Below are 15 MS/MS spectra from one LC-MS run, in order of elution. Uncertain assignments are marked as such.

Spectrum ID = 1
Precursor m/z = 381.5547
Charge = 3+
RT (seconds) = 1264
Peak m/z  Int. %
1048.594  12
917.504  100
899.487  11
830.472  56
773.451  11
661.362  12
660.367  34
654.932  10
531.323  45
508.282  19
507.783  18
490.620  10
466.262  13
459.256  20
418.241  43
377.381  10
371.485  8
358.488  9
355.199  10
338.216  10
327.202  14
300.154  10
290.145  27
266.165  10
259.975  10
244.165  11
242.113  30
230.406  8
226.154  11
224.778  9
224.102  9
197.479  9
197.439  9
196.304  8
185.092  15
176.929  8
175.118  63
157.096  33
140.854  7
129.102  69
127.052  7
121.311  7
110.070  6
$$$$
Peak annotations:
mz,ion
175.118,y1 +R
290.145,y2 +D
418.241,y3 +K
531.323,y4 +L
266.165,y4++
660.367,y5 +E
773.451,y6 +L
830.472,y7 +G
917.504,y8 +S
459.256,y8++
507.783,y9++ +P
226.154,b2 +KP
157.096,b3++ +S
899.487,y8-H2O
466.262,b5-NH3
185.092,PS internal
224.102,PSG-H2O internal
242.113,PSG internal
300.154,GLE internal
355.199,PSGL internal
508.282,y9++ iso1
Best hit: KPSGLELKDR
Posterior probability: 0.99
Bond coverage: 9 of 9
Stretches of unproven order: none

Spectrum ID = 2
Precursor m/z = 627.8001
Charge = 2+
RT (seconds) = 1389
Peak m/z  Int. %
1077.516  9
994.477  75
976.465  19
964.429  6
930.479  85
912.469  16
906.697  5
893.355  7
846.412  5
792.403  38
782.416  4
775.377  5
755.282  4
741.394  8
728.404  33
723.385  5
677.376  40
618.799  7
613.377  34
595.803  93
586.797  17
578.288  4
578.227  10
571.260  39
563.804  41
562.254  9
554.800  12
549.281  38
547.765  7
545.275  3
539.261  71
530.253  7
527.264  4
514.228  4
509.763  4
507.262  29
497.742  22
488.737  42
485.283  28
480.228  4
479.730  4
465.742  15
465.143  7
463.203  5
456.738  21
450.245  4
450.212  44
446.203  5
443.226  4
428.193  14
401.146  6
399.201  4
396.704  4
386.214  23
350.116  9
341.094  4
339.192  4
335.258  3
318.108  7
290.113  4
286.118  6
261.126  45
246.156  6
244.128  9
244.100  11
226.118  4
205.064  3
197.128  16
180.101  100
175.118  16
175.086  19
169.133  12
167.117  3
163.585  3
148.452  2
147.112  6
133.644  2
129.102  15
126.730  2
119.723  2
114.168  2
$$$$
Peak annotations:
mz,ion
175.118,y1 +R
246.156,y2 +A
450.212,y4 +GM(ox)
549.281,y5 +V
677.376,y6 +K
339.192,y6++
792.403,y7 +D
396.704,y7++
571.260,y9++ +MW(diox)
463.203,b3 +IMW(diox)
578.227,b4 +D
386.214,y4-CH4SO
485.283,y5-CH4SO
613.377,y6-CH4SO
728.404,y7-CH4SO
775.377,y7-NH3
1077.516,y9-CH4SO
539.261,y9-CH4SO++
562.254,y9-H2O++
595.803,p-CH4SO++
618.799,p-H2O++
Best hit: IMW(diox)DKVGM(ox)AR
Posterior probability: 0.65
Other contenders: IM(diox)WDKVGM(ox)AR - 0.20
Too few site-determining ions to place the modification firmly.

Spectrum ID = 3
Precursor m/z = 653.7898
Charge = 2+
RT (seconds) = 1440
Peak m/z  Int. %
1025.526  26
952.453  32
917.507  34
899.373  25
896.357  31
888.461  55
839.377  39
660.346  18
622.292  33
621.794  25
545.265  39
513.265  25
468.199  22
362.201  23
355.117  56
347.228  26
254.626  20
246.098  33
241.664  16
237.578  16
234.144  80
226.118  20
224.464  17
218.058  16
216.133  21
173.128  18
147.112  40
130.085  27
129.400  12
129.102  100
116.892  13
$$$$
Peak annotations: -
Best hit: none found

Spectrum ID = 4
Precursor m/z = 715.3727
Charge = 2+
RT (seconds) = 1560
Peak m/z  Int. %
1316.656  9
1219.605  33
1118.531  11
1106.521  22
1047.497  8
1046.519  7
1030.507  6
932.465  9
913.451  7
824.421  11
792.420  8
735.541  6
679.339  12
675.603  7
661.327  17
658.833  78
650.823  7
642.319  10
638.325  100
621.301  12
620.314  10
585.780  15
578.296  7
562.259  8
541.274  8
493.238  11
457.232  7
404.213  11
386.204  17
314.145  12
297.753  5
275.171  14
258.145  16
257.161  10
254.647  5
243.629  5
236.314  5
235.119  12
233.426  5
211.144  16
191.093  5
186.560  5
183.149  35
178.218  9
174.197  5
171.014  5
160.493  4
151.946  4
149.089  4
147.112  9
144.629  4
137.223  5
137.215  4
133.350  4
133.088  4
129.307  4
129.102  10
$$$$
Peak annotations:
mz,ion
147.112,y1 +K
275.171,y2 +Q
404.213,y3 +E
541.274,y4 +H
638.325,y5 +P
824.421,y7 +SV
1106.521,y10 +N(-nh3)GQ
1219.605,y11 +L
1316.656,y12 +P
658.833,y12++
211.144,b2 +IP
792.420,b8
578.296,b11++ +PHE
642.319,b12++ +Q
129.102,y1-H2O
257.161,y2-H2O
258.145,y2-NH3
386.204,y3-H2O
620.314,y5-H2O
621.301,y5-NH3
183.149,a2
235.119,PH internal
493.238,PLN(-nh3)GQ internal
Best hit: IPLN(-nh3)GQSVPHEQK
Posterior probability: 0.60
Other contenders: IPLNGQ(-nh3)SVPHEQK - 0.15; other - 0.25
Too few site-determining ions to place the modification firmly.

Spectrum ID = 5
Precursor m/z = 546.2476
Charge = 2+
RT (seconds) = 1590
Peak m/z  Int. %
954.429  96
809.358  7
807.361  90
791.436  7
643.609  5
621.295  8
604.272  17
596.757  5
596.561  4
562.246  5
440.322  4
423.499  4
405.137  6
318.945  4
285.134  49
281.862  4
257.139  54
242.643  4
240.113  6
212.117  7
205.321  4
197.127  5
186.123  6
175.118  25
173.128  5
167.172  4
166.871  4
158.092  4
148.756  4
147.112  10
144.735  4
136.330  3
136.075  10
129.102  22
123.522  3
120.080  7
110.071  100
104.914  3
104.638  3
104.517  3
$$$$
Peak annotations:
mz,ion
175.118,y1 +R
621.295,y4 +W(diox)VE
807.361,y6 +GE
954.429,y7 +F
285.134,b2 +HF
158.092,y1-NH3
604.272,y4-NH3
257.139,a2
405.137,GEW(diox) internal
110.071,imm(H)
120.080,imm(F)
Best hit: HFGEW(diox)VER
Posterior probability: 0.85
Other contenders: other - 0.15
Bond coverage: 4 of 7
Stretches of unproven order: G3-E4, W5-E7

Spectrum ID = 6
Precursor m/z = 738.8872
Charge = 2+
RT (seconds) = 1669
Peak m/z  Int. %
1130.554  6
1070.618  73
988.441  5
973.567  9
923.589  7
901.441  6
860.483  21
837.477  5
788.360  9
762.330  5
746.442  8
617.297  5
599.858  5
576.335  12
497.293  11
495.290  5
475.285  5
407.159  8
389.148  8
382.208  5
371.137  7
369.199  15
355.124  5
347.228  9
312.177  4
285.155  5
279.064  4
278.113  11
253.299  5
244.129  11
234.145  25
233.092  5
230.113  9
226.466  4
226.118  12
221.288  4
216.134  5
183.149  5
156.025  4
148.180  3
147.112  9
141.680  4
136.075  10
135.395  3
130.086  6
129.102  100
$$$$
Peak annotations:
mz,ion
147.112,y1 +K
234.145,y2 +S
347.228,y3 +I
475.285,y4 +Q
576.335,y5 +T
746.442,y7 +GI
860.483,y8 +N
973.567,y9 +I
1070.618,y10 +P
599.858,y11++ +K
279.064,b2 +M(diox)D
407.159,b3 +K
617.297,b5 +PI
788.360,b7 +NG
901.441,b8 +I
1130.554,b10 +TQ
129.102,y1-H2O
130.086,y1-NH3
216.134,y2-H2O
389.148,b3-H2O
230.113,TQ internal
244.129,DK internal
285.155,ING internal
382.208,PING internal
495.290,PINGI internal
Best hit: M(diox)DKPINGITQISK
Posterior probability: 0.85
Other contenders: other - 0.15
Bond coverage: 11 of 12
Stretches of unproven order: M1-D2

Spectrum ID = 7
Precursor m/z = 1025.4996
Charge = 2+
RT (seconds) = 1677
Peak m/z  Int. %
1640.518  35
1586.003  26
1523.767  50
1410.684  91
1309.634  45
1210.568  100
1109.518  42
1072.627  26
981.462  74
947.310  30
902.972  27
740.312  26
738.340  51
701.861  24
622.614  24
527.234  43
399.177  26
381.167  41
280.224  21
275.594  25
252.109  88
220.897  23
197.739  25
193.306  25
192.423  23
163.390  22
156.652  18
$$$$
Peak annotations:
mz,ion
981.462,y7
1109.518,y9 +GA
1210.568,y10 +T
1309.634,y11 +V
1410.684,y12 +T
1523.767,y13 +L
252.109,b2 +HN
399.177,b3 +F
527.234,b4 +Q
381.167,b3-H2O
Best hit: HNFQLTVTGAPQW(ox)HNQR
Posterior probability: 0.60
Other contenders: HNFQLTVTGAPQWH(ox)NQR - 0.05; HNFQLTVTGAP(ox)QWHNQR - 0.05; other - 0.30
Too few site-determining ions to place the modification firmly.

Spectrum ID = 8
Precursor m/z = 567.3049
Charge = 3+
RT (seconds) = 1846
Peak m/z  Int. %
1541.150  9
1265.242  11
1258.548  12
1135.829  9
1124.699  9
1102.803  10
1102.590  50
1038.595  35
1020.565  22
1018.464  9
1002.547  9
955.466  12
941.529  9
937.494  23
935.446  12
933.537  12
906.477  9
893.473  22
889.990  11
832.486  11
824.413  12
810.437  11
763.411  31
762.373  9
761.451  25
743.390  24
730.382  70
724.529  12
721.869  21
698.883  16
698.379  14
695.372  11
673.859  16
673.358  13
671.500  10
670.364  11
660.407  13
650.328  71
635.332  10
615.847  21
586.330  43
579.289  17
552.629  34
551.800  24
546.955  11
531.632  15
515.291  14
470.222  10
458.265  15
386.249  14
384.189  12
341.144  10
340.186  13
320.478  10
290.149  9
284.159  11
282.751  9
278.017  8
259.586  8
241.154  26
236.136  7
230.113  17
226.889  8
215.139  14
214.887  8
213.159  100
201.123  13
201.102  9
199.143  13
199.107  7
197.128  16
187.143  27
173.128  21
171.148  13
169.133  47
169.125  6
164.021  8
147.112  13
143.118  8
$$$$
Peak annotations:
mz,ion
147.112,y1 +K
579.289,y4 +EM(ox)R
290.149,y4++
650.328,y5 +A
763.411,y6 +L
1102.590,y9 +PEL
551.800,y9++
615.847,y10++ +K
673.358,y11++ +D
730.382,y12++ +N
241.154,b2 +(+26)-TL
470.222,b4 +ND
695.372,b6 +KP
824.413,b7 +E
937.494,b8 +L
386.249,y3-CH4SO
515.291,y4-CH4SO
586.330,y5-CH4SO
1038.595,y9-CH4SO
698.379,y12-CH4SO++
721.869,y12-NH3++
213.159,a2
340.186,PEL internal
673.859,y11++ iso1
698.883,y12-CH4SO++ iso1
Best hit: (+26)-TLNDKPELLAEM(ox)RK
Posterior probability: 0.70
Other contenders: other - 0.30

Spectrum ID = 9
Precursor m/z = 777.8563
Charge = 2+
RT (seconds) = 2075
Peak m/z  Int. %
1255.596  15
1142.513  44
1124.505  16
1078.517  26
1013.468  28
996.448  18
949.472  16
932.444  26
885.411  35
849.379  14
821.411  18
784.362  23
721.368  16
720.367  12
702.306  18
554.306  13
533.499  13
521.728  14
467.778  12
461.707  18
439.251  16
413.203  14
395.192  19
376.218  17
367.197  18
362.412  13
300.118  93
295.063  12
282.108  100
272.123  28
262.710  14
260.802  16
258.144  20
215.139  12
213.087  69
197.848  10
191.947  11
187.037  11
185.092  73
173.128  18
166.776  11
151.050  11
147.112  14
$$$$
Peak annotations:
mz,ion
147.112,y1 +K
376.218,y3 +TQ
784.362,y6 +NFM(ox)
1013.468,y8 +QT
1142.513,y9 +E
1255.596,y10 +L
213.087,b2 +(+26)-DA
300.118,b3 +S
413.203,b4 +L
258.144,y2-NH3
720.367,y6-CH4SO
821.411,y7-CH4SO
949.472,y8-CH4SO
996.448,y8-NH3
1078.517,y9-CH4SO
1124.505,y9-H2O
282.108,b3-H2O
395.192,b4-H2O
185.092,a2
272.123,a3
Best hit: (+26)-DASLEQTNFM(ox)TQK
Posterior probability: 0.85
Other contenders: other - 0.15
Bond coverage: 7 of 12
Stretches of unproven order: D1-A2, Q6-T7, N8-M10, T11-Q12

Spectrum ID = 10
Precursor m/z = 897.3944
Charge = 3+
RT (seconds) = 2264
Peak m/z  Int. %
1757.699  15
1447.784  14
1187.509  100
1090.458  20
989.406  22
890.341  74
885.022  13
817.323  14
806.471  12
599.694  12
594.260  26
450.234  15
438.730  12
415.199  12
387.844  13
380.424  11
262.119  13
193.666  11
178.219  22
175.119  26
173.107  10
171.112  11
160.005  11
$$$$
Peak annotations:
mz,ion
175.119,y1 +R
890.341,y8
989.406,y9 +V
1090.458,y10 +T
1187.509,y11 +P
594.260,y11++
171.112,b2 +LG
262.119,FN internal
Best hit: LGGSYFNQTASTEFPTVGGHDAM(diox)DR
Posterior probability: 0.35
Other contenders: other - 0.65

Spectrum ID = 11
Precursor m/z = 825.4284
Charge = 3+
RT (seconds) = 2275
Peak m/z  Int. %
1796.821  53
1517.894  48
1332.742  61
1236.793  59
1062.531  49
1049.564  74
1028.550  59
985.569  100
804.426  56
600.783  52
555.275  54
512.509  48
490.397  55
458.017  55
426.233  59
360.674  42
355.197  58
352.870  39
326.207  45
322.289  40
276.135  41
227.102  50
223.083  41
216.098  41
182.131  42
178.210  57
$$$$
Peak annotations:
mz,ion
1049.564,y9
1332.742,y12 +GLL
227.102,b2 +(+26)-EA
355.197,b3 +K
426.233,b4 +A
555.275,b5 +E
985.569,y9-CH4SO
Best hit: (+26)-EAKAETATDAQGLLSQKLDAM(ox)LK
Posterior probability: 0.40
Other contenders: other - 0.60

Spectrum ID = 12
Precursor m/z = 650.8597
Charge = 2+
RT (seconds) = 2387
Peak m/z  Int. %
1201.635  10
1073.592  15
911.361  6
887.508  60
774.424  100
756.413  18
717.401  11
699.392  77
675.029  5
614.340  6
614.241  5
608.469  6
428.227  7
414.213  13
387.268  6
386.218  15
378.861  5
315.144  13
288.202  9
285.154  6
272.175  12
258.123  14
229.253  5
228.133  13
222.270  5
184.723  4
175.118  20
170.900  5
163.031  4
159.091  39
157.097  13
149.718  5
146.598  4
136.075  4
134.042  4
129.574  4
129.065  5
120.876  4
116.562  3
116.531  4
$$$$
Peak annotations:
mz,ion
175.118,y1 +R
387.268,y3 +IV
717.401,y5 +W(ox)Q
774.424,y6 +G
887.508,y7 +I
1073.592,y8 +W
1201.635,y10 +GA
157.097,b2 +VG
228.133,b3 +A
414.213,b4 +W
386.218,a4
129.065,GA internal
258.123,AW internal
315.144,GAW internal
428.227,GAWI internal
159.091,imm(W)
Best hit: VGAWIGW(ox)QIVR
Posterior probability: 0.75
Other contenders: other - 0.25

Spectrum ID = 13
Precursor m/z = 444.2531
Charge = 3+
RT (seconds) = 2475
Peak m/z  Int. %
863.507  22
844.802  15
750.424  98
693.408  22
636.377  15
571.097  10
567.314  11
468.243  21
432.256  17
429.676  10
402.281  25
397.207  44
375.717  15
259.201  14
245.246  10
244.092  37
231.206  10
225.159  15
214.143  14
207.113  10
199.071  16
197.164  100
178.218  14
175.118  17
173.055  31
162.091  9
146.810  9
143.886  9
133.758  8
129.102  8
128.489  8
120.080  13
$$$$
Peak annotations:
mz,ion
175.118,y1 +R
402.281,y3 +VK
636.377,y5 +SF
693.408,y6 +G
750.424,y7 +G
375.717,y7++
863.507,y8 +L
432.256,y8++
225.159,b2 +(+26)-VV
397.207,b4 +DG
468.243,b5 +A
197.164,a2
173.055,DG internal
244.092,DGA internal
120.080,imm(F)
Best hit: (+26)-VVDGALGGSFVKR
Posterior probability: 0.90
Bond coverage: 8 of 12
Stretches of unproven order: V1-V2, D3-G4, S9-F10, V11-K12

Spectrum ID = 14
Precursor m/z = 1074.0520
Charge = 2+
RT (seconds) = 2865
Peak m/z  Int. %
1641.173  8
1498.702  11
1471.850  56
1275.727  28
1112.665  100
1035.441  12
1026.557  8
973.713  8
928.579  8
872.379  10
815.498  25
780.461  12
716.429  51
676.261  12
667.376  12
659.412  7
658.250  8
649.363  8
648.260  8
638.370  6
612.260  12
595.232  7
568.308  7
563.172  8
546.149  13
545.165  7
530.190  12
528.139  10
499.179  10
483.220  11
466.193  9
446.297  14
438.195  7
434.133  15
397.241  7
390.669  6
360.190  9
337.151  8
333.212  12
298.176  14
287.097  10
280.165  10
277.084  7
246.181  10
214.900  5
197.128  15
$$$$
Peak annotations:
mz,ion
246.181,y2 +VK
333.212,y3 +S
446.297,y4 +L
659.412,y7 +GGV
716.429,y8 +G
815.498,y9 +V
928.579,y10 +L
1112.665,y12 +PS
1275.727,y13 +Y
638.370,y13++
1471.850,y15 +PV
676.261,b6
872.379,b8 +PV
1035.441,b9 +Y
483.220,b5-CH4SO
530.190,b5-NH3
612.260,b6-CH4SO
658.250,b6-H2O
648.260,a6
197.128,PV internal
277.084,M(ox)E internal
280.165,PSL-H2O internal
287.097,N(deam)GN internal
298.176,PSL internal
360.190,PVY internal
397.241,PSLV internal
434.133,N(deam)GNM(ox) internal
Best hit: LN(deam)GNM(ox)EPVYPSLVGGGVLSVK
Posterior probability: 0.90
Other contenders: LNGN(deam)M(ox)EPVYPSLVGGGVLSVK - 0.05
Too few site-determining ions to place the modification firmly.
Bond coverage: 10 of 20
Stretches of unproven order: L1-E6, P7-V8, P10-S11, G15-V17, V20-K21

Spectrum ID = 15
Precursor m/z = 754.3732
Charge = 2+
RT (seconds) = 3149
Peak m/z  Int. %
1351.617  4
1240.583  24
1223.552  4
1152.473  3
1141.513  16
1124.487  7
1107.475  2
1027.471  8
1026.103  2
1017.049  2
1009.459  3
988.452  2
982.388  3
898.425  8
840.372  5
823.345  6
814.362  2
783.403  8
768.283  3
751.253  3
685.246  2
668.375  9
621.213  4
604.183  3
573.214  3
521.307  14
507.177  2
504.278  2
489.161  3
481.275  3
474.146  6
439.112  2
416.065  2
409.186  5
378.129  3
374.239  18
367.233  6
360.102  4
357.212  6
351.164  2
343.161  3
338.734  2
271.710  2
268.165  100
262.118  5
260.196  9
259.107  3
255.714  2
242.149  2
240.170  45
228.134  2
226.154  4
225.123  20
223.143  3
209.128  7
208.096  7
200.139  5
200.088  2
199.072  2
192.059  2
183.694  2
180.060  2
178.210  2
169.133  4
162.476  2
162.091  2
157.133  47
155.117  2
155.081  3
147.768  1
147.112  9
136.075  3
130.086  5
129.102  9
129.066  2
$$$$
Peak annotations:
mz,ion
147.112,y1 +K
260.196,y2 +L
374.239,y3 +N
521.307,y4 +F
668.375,y5 +F
783.403,y6 +D
898.425,y7 +D
1027.471,y8 +E
1141.513,y9 +N
1240.583,y10 +V
268.165,b2 +(+26)-IQ
367.233,b3 +V
481.275,b4 +N
840.372,b7 +EDD
129.102,y1-H2O
130.086,y1-NH3
357.212,y3-NH3
504.278,y4-NH3
1009.459,y8-H2O
1124.487,y9-NH3
1223.552,y10-NH3
1351.617,y11-NH3
823.345,b7-NH3
240.170,a2
200.139,QV-CO internal
228.134,QV internal
262.118,FN internal
343.161,VNE internal
360.102,EDD internal
378.129,DDF internal
409.186,FFN internal
474.146,NEDD internal
Best hit: (+26)-IQVNEDDFFNLK
Posterior probability: 0.85
Other contenders: other - 0.15
Bond coverage: 10 of 11
Stretches of unproven order: I1-Q2

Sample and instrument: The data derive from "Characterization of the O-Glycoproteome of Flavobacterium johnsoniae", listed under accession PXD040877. Taxonomy: Flavobacterium johnsoniae UW101. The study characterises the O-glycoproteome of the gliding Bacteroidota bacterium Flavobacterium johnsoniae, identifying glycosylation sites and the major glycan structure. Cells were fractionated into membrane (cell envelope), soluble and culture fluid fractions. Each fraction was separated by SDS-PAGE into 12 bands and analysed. Experimental condition: strain: UW101; extract: SDS-PAGE gel bands, trypsin digest. Peptides were generated by digestion with trypsin. Note that the instrument was Orbitrap Fusion Lumos.